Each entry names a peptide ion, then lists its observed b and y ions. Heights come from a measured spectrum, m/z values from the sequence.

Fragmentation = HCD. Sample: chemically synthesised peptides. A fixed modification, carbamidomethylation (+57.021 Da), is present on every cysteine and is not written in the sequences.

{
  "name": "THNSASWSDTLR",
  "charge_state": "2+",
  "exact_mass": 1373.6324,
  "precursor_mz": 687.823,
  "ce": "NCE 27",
  "peaks": [[239.114, 1.00, "b2"], [1136.533, 0.91, "y10"], [1022.490, 0.33, "y9"], [637.300, 0.32, "y11²⁺"], [864.421, 0.25, "y7"], [353.157, 0.18, "b3"], [935.458, 0.16, "y8"], [389.251, 0.13, "y3"], [777.389, 0.10, "y6"], [440.189, 0.09, "b4"], [591.310, 0.09, "y5"], [175.119, 0.08, "y1"], [511.226, 0.08, "b5"], [598.258, 0.04, "b6"], [986.396, 0.03, "b9"], [504.278, 0.02, "y4"], [784.337, 0.02, "b7"], [288.203, 0.01, "y2"], [1200.528, 0.01, "b11"], [1087.444, 0.01, "b10"]]
}

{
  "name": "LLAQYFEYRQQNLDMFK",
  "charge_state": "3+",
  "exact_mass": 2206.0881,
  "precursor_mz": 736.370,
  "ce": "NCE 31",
  "peaks": [[990.967, 1.00, "y15²⁺"], [227.175, 0.56, "b2"], [891.419, 0.55, "y13²⁺"], [809.888, 0.29, "y12²⁺"], [294.181, 0.24, "y2"], [955.449, 0.24, "y14²⁺"], [425.222, 0.23, "y3"], [147.113, 0.21, "y1"], [1047.509, 0.18, "y16²⁺"], [671.832, 0.13, "y10²⁺"], [540.249, 0.11, "y4"], [298.213, 0.10, "b3"], [767.376, 0.06, "y6"], [653.333, 0.04, "y5"], [1023.493, 0.03, "y8"], [426.271, 0.02, "b4"], [1342.657, 0.02, "y10"], [590.301, 0.02, "y9²⁺"], [589.334, 0.01, "b5"]]
}

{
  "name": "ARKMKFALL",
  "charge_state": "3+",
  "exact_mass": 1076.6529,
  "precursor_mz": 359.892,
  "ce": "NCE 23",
  "peaks": [[473.786, 1.00, "b8²⁺"], [132.102, 0.27, "y1"], [417.244, 0.19, "b7²⁺"], [615.376, 0.03, "b5"], [381.726, 0.02, "b6²⁺"], [762.444, 0.02, "b6"], [487.281, 0.02, "b4"], [245.186, 0.02, "y2"], [833.481, 0.01, "b7"], [308.192, 0.01, "b5²⁺"], [296.197, 0.01, "y5²⁺"], [356.240, 0.01, "b3"]]
}

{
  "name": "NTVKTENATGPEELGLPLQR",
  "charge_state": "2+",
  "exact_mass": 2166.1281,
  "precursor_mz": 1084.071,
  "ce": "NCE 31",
  "peaks": [[513.314, 1.00, "y4"], [1208.663, 0.55, "y11"], [216.098, 0.49, "b2"], [1309.711, 0.46, "y12"], [683.420, 0.33, "y6"], [1724.881, 0.30, "y16"], [315.166, 0.28, "b3"], [1151.642, 0.28, "y10"], [1494.791, 0.27, "y14"], [1380.748, 0.24, "y13"], [796.504, 0.22, "y7"], [926.992, 0.21, "y17²⁺"], [544.309, 0.19, "b5"], [175.119, 0.19, "y1"], [1623.834, 0.17, "y15"], [673.352, 0.14, "b6"], [925.547, 0.13, "y8"], [858.432, 0.09, "b8"], [976.526, 0.09, "y18²⁺"], [626.398, 0.08, "y5"], [787.394, 0.08, "b7"], [303.178, 0.08, "y2"], [1852.976, 0.07, "y17"], [959.479, 0.06, "b9"], [443.261, 0.05, "b4"], [1654.828, 0.05, "b16"], [1016.501, 0.04, "b10"], [416.262, 0.04, "y3"], [1371.639, 0.02, "b13"], [1054.589, 0.02, "y9"], [1484.723, 0.02, "b14"], [1027.050, 0.02, "y19²⁺"], [1242.596, 0.01, "b12"], [771.376, 0.01, "b15²⁺"], [1541.744, 0.01, "b15"], [812.420, 0.01, "y15²⁺"], [686.323, 0.01, "b13²⁺"]]
}

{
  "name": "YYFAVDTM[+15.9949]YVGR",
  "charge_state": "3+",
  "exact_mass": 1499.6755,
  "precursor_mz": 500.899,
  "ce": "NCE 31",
  "peaks": [[494.272, 1.00, "y4"], [327.134, 0.78, "b2"], [232.140, 0.64, "y2"], [331.209, 0.59, "y3"], [175.119, 0.43, "y1"], [857.382, 0.21, "y7"], [641.308, 0.19, "y5"], [474.202, 0.18, "b3"], [956.451, 0.14, "y8"], [1027.488, 0.11, "y9"], [742.355, 0.07, "y6"], [545.239, 0.06, "b4"], [644.308, 0.05, "b5"]]
}

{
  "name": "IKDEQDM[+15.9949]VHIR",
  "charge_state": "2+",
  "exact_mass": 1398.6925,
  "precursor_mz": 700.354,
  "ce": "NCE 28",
  "peaks": [[643.812, 1.00, "y10²⁺"], [1158.521, 0.96, "y9"], [425.262, 0.39, "y3"], [579.764, 0.34, "y9²⁺"], [242.186, 0.33, "b2"], [914.451, 0.28, "y7"], [1043.494, 0.26, "y8"], [288.203, 0.23, "y2"], [671.366, 0.21, "y5"], [357.213, 0.21, "b3"], [786.393, 0.20, "y6"], [729.341, 0.15, "b6"], [975.445, 0.14, "b8"], [524.330, 0.14, "y4"], [1225.588, 0.12, "b10"], [486.256, 0.12, "b4"], [614.314, 0.10, "b5"], [522.251, 0.09, "y8²⁺"], [1112.504, 0.09, "b9"]]
}

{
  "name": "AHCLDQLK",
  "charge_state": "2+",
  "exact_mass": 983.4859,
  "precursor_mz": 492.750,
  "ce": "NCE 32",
  "peaks": [[209.103, 1.00, "b2"], [776.397, 0.97, "y6"], [457.232, 0.84, "y7²⁺"], [147.113, 0.42, "y1"], [616.366, 0.18, "y5"], [725.304, 0.18, "b6"], [369.134, 0.15, "b3"], [597.245, 0.14, "b5"], [503.282, 0.12, "y4"], [838.388, 0.11, "b7"], [388.255, 0.11, "y3"], [260.197, 0.09, "y2"]]
}

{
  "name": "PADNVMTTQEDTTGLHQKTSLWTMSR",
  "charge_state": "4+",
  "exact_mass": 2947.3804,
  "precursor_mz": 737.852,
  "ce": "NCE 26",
  "peaks": [[931.465, 1.00, "y16²⁺"], [497.235, 0.99, "b5"], [995.986, 0.94, "y17²⁺"], [823.428, 0.53, "y14²⁺"], [873.951, 0.49, "y15²⁺"], [628.276, 0.39, "b6"], [1060.016, 0.39, "y18²⁺"], [680.318, 0.39, "y5"], [772.904, 0.37, "y13²⁺"], [1110.539, 0.33, "y19²⁺"], [398.167, 0.31, "b4"], [494.239, 0.29, "y4"], [175.119, 0.27, "y1"], [1202.499, 0.27, "b11"], [687.851, 0.26, "y11²⁺"], [981.482, 0.22, "y8"], [880.435, 0.21, "y7"], [169.097, 0.21, "b2"], [793.403, 0.20, "y6"], [707.013, 0.19, "y18³⁺"], [740.695, 0.18, "y19³⁺"], [284.124, 0.17, "b3"], [1161.063, 0.16, "y20²⁺"], [774.378, 0.12, "y20³⁺"], [262.151, 0.12, "y2"], [744.393, 0.11, "y12²⁺"], [619.322, 0.11, "y10²⁺"], [958.430, 0.09, "b9"], [664.327, 0.08, "y17³⁺"], [340.663, 0.08, "y5²⁺"], [393.191, 0.08, "y3"], [690.325, 0.08, "b19³⁺"], [1228.082, 0.08, "b22²⁺"], [515.605, 0.07, "y13³⁺"], [549.287, 0.06, "y14³⁺"]]
}

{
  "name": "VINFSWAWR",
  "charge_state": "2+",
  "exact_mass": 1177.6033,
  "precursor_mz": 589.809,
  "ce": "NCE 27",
  "peaks": [[966.458, 1.00, "y7"], [705.347, 0.34, "y5"], [852.415, 0.26, "y6"], [213.160, 0.25, "b2"], [327.203, 0.15, "b3"], [432.235, 0.12, "y3"], [618.315, 0.12, "y4"], [175.119, 0.10, "y1"], [361.198, 0.05, "y2"]]
}

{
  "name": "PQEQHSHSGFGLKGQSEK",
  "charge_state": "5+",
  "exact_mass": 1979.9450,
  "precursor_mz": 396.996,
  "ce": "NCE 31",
  "peaks": [[548.267, 1.00, "y5"], [423.738, 0.73, "y8²⁺"], [676.362, 0.43, "y6"], [147.113, 0.39, "y1"], [596.760, 0.35, "b11²⁺"], [363.187, 0.31, "y3"], [226.119, 0.29, "b2"], [338.685, 0.28, "y6²⁺"], [494.715, 0.25, "b9²⁺"], [422.688, 0.24, "b7²⁺"], [497.272, 0.22, "y9²⁺"], [355.161, 0.20, "b3"], [282.128, 0.19, "b7³⁺"], [525.783, 0.18, "y10²⁺"], [569.299, 0.15, "y11²⁺"], [466.204, 0.14, "b8²⁺"], [311.139, 0.14, "b8³⁺"], [395.227, 0.14, "y7²⁺"], [846.468, 0.12, "y8"], [483.220, 0.11, "b4"], [707.311, 0.10, "b6"], [491.246, 0.10, "y4"], [500.251, 0.08, "y14³⁺"], [620.279, 0.08, "b5"], [653.302, 0.08, "b12²⁺"], [276.155, 0.07, "y2"], [454.565, 0.06, "y13³⁺"], [425.554, 0.05, "y12³⁺"], [568.249, 0.04, "b10²⁺"], [331.850, 0.04, "y9³⁺"], [310.643, 0.04, "b5²⁺"], [681.344, 0.04, "y13²⁺"], [398.176, 0.03, "b11³⁺"]]
}

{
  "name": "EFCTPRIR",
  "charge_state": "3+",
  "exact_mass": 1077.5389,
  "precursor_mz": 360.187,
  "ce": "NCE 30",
  "peaks": [[401.721, 1.00, "y6²⁺"], [271.182, 0.44, "y4²⁺"], [321.706, 0.43, "y5²⁺"], [175.119, 0.18, "y1"], [475.255, 0.12, "y7²⁺"], [541.357, 0.07, "y4"], [288.203, 0.06, "y2"], [222.656, 0.02, "y3²⁺"], [642.405, 0.01, "y5"]]
}